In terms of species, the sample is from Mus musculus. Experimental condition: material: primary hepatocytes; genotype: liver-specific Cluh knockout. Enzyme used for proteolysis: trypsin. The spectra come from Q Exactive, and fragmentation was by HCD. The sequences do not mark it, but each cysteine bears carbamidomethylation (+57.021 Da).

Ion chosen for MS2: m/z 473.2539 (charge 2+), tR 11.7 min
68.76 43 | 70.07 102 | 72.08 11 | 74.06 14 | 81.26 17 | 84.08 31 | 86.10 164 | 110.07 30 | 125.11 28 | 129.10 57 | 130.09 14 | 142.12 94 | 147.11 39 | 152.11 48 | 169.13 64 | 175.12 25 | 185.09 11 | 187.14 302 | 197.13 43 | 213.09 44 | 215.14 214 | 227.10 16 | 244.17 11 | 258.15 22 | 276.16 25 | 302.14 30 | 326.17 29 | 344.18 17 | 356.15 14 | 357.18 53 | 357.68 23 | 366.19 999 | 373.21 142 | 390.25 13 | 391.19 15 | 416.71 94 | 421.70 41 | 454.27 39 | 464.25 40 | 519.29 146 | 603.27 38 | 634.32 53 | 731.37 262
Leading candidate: LTPDERSK - confident, 99%
Modifications: none
Calculated monoisotopic mass: 944.4927 Da
Precursor error: +0.6 ppm
Bonds covered: 6 of 7
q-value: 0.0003
Order not shown by the fragments: R6-S7
Fragment assignments: 366.19 -> y6^2; 187.14 -> a2; 731.37 -> y6; 215.14 -> b2; 86.10 -> imm L/I; 519.29 -> y4; 70.07 -> imm P; 416.71 -> y7^2; 129.10 -> y1-18; 634.32 -> y5; 357.18 -> y6-18^2; 213.09 -> internal-PD; 197.13 -> b2-18; 464.25 -> prec-18^2; 147.11 -> y1; 84.08 -> imm K-17; 391.19 -> b7-18^2; 130.09 -> y1-17; 74.06 -> imm T; 390.25 -> y3; 185.09 -> internal-PD-28